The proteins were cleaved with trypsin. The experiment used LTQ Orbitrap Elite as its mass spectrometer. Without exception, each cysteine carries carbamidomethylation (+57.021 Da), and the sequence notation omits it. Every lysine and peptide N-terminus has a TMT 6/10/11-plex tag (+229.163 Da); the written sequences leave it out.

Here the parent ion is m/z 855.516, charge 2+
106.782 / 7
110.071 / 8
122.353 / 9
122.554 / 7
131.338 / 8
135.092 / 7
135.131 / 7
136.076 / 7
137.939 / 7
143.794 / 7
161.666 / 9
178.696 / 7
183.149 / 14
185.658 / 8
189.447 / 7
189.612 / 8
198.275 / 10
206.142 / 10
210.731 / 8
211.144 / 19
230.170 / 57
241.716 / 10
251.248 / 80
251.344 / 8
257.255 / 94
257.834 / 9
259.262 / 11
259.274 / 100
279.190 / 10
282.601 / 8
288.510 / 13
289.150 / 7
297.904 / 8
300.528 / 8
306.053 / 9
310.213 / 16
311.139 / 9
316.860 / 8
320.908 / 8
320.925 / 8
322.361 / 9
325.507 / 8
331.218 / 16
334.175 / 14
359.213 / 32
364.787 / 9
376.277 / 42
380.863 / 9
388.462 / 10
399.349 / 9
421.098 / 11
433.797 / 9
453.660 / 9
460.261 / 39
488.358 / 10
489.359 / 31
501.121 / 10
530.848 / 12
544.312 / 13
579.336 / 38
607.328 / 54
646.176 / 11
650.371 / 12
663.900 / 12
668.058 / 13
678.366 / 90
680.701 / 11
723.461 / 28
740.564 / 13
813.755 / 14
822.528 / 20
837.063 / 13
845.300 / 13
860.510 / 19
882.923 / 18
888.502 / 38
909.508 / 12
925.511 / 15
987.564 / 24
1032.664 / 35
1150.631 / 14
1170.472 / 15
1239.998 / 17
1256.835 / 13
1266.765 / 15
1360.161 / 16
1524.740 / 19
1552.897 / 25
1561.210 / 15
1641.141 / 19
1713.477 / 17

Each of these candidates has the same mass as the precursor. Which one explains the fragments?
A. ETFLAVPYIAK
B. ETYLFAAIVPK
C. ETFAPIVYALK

Answer: C, ETFAPIVYALK.

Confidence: high, 99%
Ion assignments:
- 376.28: y1
- 489.36: y2
- 723.46: y4
- 822.53: y5
- 1032.66: y7
- 359.21: b1
- 460.26: b2
- 607.33: b3
- 678.37: b4
- 888.50: b6
- 987.56: b7
- 1150.63: b8
- 331.22: a1
- 579.34: a3
- 650.37: a4
- 860.51: a6
- 310.21: internal-PIV
- 334.18: internal-VYA
- 544.31: internal-PIVYA
- 136.08: immonium Y
- 230.17: whole tag